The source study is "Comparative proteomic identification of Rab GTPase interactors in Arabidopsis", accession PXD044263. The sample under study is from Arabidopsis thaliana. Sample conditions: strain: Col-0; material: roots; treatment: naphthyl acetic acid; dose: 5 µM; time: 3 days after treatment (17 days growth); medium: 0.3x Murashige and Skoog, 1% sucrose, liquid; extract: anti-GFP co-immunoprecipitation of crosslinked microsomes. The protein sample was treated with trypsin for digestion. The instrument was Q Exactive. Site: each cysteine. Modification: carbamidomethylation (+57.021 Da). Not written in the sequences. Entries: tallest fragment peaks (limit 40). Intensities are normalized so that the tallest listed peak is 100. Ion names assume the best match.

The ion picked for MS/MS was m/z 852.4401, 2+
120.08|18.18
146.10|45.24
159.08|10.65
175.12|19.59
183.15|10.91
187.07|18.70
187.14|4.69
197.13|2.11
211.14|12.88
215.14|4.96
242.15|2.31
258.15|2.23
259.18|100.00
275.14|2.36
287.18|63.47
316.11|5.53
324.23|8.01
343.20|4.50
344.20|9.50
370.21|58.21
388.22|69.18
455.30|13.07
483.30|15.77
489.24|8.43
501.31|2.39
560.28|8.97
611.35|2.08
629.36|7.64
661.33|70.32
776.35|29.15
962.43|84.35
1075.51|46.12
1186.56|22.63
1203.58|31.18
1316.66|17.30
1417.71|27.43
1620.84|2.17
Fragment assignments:
y1	175.12
y4	489.24
y5	560.28
y6	661.33
y7	776.35
y8	962.43
y9	1075.51
y10	1203.58
y11	1316.66
y12	1417.71
b2	287.18
b3	388.22
b4	501.31
b5	629.36
y10-NH3	1186.56
b3-H2O	370.21
b4-H2O	483.30
b5-H2O	611.35
a2	259.18
int TL-CO	187.14
int TL-H2O	197.13
int TL	215.14
int LQ	242.15
int TLQ	343.20
Imm-F	120.08
Best candidate: [Delta:H(2)C(2)]-IFTLQIWDTAGQER
Chance of being right: 45%
Next best: [Delta:H(2)C(2)]-LFTLQIWDTAGQER (45%); something else (10%)
These differ only by I and L, which have the same mass.
Precursor neutral mass: 1702.866 Da